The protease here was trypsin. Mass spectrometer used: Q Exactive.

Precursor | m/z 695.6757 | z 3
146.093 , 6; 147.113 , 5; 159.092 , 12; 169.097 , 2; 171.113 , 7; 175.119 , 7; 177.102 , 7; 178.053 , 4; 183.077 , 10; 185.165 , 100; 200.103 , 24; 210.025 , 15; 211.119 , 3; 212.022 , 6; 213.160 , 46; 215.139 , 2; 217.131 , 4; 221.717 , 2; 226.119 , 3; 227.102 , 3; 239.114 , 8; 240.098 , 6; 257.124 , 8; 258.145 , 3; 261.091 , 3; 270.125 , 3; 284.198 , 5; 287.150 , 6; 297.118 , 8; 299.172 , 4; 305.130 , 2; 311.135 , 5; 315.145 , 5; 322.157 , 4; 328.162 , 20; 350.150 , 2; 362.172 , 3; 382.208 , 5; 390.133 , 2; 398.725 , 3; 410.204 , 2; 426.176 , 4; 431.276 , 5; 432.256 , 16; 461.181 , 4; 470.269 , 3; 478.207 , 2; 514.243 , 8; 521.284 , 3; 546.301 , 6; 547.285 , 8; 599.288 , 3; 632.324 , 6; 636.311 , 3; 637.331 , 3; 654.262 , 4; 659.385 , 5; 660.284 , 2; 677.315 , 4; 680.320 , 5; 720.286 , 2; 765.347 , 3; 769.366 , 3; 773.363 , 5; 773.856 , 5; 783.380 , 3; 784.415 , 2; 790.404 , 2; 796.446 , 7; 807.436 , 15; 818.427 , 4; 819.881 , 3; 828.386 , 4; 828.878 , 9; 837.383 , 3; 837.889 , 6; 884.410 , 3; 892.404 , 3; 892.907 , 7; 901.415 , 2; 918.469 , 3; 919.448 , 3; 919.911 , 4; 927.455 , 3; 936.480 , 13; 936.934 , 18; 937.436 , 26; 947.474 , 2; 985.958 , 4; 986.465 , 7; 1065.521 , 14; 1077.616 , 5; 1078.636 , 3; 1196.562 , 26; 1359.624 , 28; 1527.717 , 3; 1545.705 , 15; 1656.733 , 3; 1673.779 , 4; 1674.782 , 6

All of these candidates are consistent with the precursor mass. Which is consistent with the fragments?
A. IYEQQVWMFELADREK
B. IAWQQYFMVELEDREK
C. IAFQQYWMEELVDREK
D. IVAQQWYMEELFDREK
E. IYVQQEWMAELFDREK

Select D (IVAQQWYMEELFDREK).

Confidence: very strong
Peaks accounted for:
147.11: y1
432.26: y3
547.29: y4
807.44: y6
936.48: y7
1065.52: y8
1196.56: y9
1359.62: y10
680.32: y10²⁺
1545.71: y11
773.36: y11²⁺
1673.78: y12
837.38: y12²⁺
901.42: y13²⁺
936.93: y14²⁺
986.47: y15²⁺
213.16: b2
284.20: b3
258.15: y2-H2O
790.40: y6-NH3
918.47: y7-H2O
919.45: y7-NH3
1656.73: y12-NH3
828.39: y12-H2O²⁺
828.88: y12-NH3²⁺
892.40: y13-H2O²⁺
892.91: y13-NH3²⁺
185.17: a2
171.11: internal VA
200.10: internal AQ
257.12: internal QQ
261.09: internal ME
287.15: internal QW-CO
299.17: internal VAQ
315.15: internal QW
322.16: internal WY-CO
328.16: internal AQQ
350.15: internal WY
390.13: internal MEE
478.21: internal QWY
514.24: internal AQQW
159.09: immonium W
937.44: y14²⁺ 13C
1674.78: y12 13C